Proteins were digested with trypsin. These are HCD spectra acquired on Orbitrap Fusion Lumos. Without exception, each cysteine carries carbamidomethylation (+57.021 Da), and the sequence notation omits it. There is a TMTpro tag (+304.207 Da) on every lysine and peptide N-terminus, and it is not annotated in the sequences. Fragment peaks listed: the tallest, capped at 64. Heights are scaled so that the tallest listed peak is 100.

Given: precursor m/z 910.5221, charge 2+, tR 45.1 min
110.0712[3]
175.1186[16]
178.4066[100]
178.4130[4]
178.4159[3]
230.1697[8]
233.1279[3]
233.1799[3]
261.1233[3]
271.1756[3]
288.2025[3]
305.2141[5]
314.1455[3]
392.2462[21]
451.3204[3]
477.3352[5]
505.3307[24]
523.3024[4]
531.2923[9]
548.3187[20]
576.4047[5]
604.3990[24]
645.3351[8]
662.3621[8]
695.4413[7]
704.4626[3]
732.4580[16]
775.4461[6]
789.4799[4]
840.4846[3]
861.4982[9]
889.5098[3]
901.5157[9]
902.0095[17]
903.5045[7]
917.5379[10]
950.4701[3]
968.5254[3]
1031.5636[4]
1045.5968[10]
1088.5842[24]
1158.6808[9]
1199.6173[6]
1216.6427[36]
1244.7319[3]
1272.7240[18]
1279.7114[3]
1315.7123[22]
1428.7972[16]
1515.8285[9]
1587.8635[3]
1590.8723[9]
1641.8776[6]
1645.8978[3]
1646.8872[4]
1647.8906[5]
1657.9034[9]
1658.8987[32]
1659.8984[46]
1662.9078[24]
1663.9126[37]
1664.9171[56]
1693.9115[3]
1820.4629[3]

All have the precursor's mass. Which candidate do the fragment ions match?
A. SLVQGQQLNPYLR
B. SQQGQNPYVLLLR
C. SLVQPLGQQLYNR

Choice A (SLVQGQQLNPYLR).

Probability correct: 0.99
Annotated peaks: y1 (175.12), y2 (288.20), y4 (548.32), y5 (662.36), y6 (775.45), y7 (903.50), y8 (1031.56), y9 (1088.58), y10 (1216.64), y11 (1315.71), y12 (1428.80), b1 (392.25), b2 (505.33), b3 (604.40), b4 (732.46), b5 (789.48), b6 (917.54), b7 (1045.60), b8 (1158.68), b9 (1272.72), y2-NH3 (271.18), y4-NH3 (531.29), y5-NH3 (645.34), y10-NH3 (1199.62), a2 (477.34), a3 (576.40), a4 (704.46), a9 (1244.73), parent-H2O(2+) (901.52), parent-NH3(2+) (902.01), PY-CO internal (233.13), PY internal (261.12), QGQ internal (314.15), tag ion (305.21)